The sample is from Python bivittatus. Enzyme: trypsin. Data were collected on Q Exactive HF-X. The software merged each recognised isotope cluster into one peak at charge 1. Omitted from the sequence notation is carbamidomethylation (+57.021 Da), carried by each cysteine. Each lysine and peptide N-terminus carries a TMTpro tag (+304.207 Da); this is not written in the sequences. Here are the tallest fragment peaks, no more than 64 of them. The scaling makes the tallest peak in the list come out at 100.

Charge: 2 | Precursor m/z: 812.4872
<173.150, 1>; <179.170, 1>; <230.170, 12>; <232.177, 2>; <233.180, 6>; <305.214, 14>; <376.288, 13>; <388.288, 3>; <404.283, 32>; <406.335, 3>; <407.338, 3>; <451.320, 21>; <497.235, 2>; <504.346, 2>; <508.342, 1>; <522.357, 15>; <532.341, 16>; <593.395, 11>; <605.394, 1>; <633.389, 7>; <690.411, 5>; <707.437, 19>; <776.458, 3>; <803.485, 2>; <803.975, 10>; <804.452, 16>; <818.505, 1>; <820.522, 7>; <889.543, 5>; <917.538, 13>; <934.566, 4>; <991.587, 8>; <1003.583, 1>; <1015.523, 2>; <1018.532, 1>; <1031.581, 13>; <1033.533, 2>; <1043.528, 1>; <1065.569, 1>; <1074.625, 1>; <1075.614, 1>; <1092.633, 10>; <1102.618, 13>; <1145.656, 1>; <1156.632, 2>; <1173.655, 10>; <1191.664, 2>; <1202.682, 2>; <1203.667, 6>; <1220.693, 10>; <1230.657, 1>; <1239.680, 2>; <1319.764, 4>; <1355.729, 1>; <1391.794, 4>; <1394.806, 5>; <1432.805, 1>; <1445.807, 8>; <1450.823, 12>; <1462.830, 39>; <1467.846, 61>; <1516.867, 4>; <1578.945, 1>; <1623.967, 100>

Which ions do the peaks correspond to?
305.214 is tag ion, 376.288 is a(1)+, 404.283 is b(1)+, 451.320 is y(1)+, 504.346 is a(2)+, 522.357 is y(2)+, 532.341 is b(2)+, 593.395 is y(3)+, 605.394 is a(3)+, 633.389 is b(3)+, 690.411 is b(4)+, 707.437 is y(4)+, 776.458 is a(5)+, 803.485 is precursor-H2O++, 803.975 is precursor-NH3++, 804.452 is b(5)+, 820.522 is y(5)+, 889.543 is a(6)+, 917.538 is b(6)+, 934.566 is y(6)+, 991.587 is y(7)+, 1003.583 is a(7)+, 1031.581 is b(7)+, 1074.625 is y(8)-H2O+, 1075.614 is y(8)-NH3+, 1092.633 is y(8)+, 1102.618 is b(8)+, 1145.656 is a(9)+, 1156.632 is b(9)-NH3+, 1173.655 is b(9)+, 1202.682 is y(9)-H2O+, 1203.667 is y(9)-NH3+, 1220.693 is y(9)+, 1623.967 is precursor+

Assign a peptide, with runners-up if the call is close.
1. VQTGNINAAK - 99%

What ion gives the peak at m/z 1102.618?
The ion at m/z 1102.618 is b(8)+, corresponding to the first 8 residues (VQTGNINA), charge 1+.

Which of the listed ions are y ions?
y1, y2, y3, y4, y5, y6, y7, y8 and y9.

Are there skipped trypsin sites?
No missed sites.